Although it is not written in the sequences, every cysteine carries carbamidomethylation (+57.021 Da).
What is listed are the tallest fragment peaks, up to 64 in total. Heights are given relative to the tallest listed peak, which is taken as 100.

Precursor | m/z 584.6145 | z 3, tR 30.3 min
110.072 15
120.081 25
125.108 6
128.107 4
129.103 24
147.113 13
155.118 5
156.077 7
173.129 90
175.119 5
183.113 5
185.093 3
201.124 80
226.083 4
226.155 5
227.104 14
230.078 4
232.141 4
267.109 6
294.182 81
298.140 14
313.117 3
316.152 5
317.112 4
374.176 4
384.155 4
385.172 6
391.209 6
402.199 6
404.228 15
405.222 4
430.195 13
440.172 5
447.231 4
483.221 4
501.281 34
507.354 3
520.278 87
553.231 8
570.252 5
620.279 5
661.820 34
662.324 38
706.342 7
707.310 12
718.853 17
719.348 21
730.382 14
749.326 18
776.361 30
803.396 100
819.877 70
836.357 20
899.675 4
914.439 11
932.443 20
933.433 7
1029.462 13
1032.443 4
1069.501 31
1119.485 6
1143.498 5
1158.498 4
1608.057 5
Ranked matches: {"ISDNPGVHEPGEPEFK": 0.50, "LSDNPGVHEPGEPEFK": 0.50}
Peak labels for the leading candidate: immonium H at 110.072 | immonium F at 120.081 | y1-18 at 129.103 | y1 at 147.113 | a2 at 173.129 | b2-18 at 183.113 | b2 at 201.124 | internal EP at 227.104 | internal DN at 230.078 | internal HE at 267.109 | y2 at 294.182 | b3-18 at 298.140 | b3 at 316.152 | internal SDN at 317.112 | internal PEF at 374.176 | internal DNPG at 384.155 | internal PGVH at 391.209 | y7^2 at 402.199 | b4 at 430.195 | y4 at 520.278 | y12^2 at 661.820 | y12^2 M+1 at 662.324 | y6 at 706.342 | y13^2 at 718.853 | y13^2 M+1 at 719.348 | y14^2 at 776.361 | y7 at 803.396 | y15^2 at 819.877 | y8 at 932.443 | b10-17 at 1029.462 | y9 at 1069.501

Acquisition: Taxonomy: Homo sapiens. The fragmentation method was HCD.